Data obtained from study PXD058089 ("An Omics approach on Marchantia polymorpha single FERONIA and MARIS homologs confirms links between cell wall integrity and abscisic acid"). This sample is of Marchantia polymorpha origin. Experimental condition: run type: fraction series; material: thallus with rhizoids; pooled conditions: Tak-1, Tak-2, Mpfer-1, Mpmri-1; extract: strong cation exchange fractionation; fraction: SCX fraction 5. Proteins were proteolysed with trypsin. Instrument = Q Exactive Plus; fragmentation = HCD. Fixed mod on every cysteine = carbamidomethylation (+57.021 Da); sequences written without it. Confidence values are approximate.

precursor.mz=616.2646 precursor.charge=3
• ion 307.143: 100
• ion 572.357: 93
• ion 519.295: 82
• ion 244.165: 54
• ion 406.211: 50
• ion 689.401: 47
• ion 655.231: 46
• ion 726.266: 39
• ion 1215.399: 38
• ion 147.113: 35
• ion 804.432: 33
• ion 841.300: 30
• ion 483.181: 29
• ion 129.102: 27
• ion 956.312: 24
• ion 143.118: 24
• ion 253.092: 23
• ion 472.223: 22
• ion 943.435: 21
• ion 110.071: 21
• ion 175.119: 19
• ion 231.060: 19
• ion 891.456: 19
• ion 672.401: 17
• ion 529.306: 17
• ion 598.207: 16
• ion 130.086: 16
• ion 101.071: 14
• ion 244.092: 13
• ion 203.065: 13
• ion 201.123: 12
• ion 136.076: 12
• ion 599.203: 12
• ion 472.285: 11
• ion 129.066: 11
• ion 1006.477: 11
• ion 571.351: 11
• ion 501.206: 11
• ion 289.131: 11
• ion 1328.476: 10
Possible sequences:
1. HDTEN[Deamidated]GADDSDGILVCK | almost certain, 99%
Modifications: deamidation on N5 | Elemental formula: C73H115N21O33S | Precursor error: +1.8 ppm | Share of listed intensity explained: 71% | Protein match: Methyltransferase (AXG93_3791s1070, A0A176WNM5) | Protein positions: 603-619 | Organism: Marchantia polymorpha | Precursor neutral mass: 1845.772 Da | Residues the ladder does not order: H1-D2, T3-E4
Peaks accounted for:
- 101.071: internal GA-CO
- 110.071: H immonium
- 129.066: internal GA
- 129.102: y1-H2O
- 130.086: y1-NH3
- 147.113: y1
- 203.065: internal DS
- 231.060: internal DD
- 244.092: internal N[Deamidated]GA
- 253.092: b2
- 289.131: y2-H2O
- 307.143: y2
- 406.211: y3
- 483.181: b4
- 519.295: y4
- 598.207: b5
- 599.203: b12-H2O^2
- 655.231: b6
- 689.401: y6
- 726.266: b7
- 804.432: y7
- 841.300: b8
- 891.456: y8
- 956.312: b9
- 1006.477: y9
- 1215.399: b12
- 1328.476: b13